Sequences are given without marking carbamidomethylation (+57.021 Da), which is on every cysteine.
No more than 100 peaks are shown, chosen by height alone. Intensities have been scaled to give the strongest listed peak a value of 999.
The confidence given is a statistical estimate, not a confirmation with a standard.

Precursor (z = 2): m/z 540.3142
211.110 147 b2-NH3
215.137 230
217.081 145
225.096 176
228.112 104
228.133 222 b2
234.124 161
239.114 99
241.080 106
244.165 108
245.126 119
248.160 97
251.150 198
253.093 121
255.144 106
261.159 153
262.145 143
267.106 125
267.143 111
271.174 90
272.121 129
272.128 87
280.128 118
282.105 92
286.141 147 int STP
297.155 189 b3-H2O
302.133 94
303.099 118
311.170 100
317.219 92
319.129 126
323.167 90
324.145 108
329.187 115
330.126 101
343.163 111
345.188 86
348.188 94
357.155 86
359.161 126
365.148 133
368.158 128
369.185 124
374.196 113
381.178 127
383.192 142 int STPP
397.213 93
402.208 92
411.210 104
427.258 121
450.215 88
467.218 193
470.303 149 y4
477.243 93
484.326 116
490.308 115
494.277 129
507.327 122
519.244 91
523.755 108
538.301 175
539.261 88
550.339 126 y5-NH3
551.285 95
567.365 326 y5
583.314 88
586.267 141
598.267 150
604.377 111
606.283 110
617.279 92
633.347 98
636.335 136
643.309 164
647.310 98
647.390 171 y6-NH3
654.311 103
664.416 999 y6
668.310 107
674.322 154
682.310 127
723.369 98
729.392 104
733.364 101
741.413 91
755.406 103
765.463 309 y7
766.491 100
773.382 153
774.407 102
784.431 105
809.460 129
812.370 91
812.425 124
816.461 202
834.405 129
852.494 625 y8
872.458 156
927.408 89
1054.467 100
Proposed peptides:
  NLSTPPPVVR: very high, 99%
Chemical formula: C48H82N14O14; Precursor error: +0.3 ppm; Intensity explained: 26%; Neutral mass: 1078.614 Da; Residues whose order the peaks leave open: N1-L2, P7-R10

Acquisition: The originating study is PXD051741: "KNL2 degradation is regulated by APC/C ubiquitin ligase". This sample is of Arabidopsis thaliana origin. Digested with trypsin. Data were collected on maXis.